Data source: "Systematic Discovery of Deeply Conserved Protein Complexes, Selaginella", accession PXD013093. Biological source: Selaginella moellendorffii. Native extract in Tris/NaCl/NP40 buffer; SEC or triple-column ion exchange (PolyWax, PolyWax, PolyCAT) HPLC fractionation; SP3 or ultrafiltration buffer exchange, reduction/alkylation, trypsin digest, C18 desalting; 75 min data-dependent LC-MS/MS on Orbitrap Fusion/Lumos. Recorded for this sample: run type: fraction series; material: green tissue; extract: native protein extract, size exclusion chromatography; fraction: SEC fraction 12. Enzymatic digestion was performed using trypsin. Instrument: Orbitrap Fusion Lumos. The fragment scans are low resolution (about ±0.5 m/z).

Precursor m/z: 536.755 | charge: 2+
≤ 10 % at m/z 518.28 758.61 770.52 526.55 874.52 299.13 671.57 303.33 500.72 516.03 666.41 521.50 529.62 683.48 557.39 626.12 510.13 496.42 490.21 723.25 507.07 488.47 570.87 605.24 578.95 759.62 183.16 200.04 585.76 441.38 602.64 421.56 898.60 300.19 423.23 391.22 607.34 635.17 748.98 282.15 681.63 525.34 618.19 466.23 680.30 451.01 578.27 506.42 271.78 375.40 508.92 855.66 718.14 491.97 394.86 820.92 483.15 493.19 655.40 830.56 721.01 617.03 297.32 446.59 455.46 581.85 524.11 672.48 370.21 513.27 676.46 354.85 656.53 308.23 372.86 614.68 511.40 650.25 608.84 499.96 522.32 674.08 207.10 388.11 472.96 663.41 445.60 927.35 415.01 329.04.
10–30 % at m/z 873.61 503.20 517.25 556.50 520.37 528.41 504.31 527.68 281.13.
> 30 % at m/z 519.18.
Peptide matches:
* AQDSDPGVQR (confidence 0.99)
Elemental formula: C42H69N15O18
Precursor neutral mass: 1071.495 Da
Residues whose order the peaks leave open: A1-Q2, S4-D5, P6-V8
Peak labels:
mz,ion
873.61,y8
517.25,b5
556.50,y5
527.68,precursor-H2O^2+
518.28,b5 isotope
758.61,y7
770.52,b8
874.52,y8 isotope
303.33,y2
557.39,y5 isotope
759.62,y7 isotope
183.16,b2-NH3
898.60,b9